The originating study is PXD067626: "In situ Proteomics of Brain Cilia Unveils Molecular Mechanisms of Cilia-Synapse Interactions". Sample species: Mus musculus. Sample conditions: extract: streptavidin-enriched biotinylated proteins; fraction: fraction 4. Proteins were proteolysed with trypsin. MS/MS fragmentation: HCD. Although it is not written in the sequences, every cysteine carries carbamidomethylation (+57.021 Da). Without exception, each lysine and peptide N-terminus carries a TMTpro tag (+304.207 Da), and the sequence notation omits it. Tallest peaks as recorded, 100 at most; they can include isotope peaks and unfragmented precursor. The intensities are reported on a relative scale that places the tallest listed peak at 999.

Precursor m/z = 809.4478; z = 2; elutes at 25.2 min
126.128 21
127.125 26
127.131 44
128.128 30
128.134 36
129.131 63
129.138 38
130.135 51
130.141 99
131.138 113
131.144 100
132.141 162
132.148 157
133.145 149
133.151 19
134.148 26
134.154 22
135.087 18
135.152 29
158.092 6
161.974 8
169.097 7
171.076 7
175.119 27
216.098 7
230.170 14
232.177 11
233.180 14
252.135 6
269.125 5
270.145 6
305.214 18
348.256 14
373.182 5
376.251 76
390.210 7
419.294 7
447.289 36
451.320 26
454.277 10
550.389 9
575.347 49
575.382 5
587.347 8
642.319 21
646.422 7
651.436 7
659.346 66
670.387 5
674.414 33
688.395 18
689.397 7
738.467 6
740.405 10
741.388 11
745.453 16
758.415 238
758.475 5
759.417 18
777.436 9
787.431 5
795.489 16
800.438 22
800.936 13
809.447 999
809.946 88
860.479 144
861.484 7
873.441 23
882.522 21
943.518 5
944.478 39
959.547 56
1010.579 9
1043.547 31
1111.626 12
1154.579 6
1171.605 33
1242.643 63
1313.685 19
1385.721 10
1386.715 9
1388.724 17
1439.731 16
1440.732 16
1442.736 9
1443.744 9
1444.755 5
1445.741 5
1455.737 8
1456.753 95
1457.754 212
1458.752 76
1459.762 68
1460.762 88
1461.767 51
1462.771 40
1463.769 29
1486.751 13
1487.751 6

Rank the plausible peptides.
1. AAQVADVPATSQR - 99%

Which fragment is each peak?
126.128 tag reporter, 127.125 tag reporter, 127.131 tag reporter, 128.128 tag reporter, 128.134 tag reporter, 129.131 tag reporter, 129.138 tag reporter, 130.135 tag reporter, 130.141 tag reporter, 131.138 tag reporter, 131.144 tag reporter, 132.141 tag reporter, 132.148 tag reporter, 133.145 tag reporter, 133.151 tag reporter, 134.148 tag reporter, 134.154 tag reporter, 135.152 tag reporter, 158.092 y1-NH3, 169.097 int PA, 175.119 y1, 216.098 int SQ, 252.135 int PAT-H2O, 270.145 int PAT, 305.214 whole tag, 348.256 a1, 373.182 y3-NH3, 376.251 b1, 390.210 y3, 419.294 a2, 447.289 b2, 575.347 b3, 642.319 y6-NH3, 646.422 a4, 659.346 y6, 674.414 b4, 740.405 y7-H2O, 741.388 y7-NH3, 745.453 b5, 758.415 y7, 759.417 y7 isotope, 800.438 p-H2O++, 800.936 p-H2O++ isotope, 809.447 p++, 809.946 p++ isotope, 860.479 b6, 861.484 b6 isotope, 873.441 y8, 944.478 y9, 959.547 b7, 1043.547 y10, 1154.579 y11-NH3, 1171.605 y11, 1242.643 y12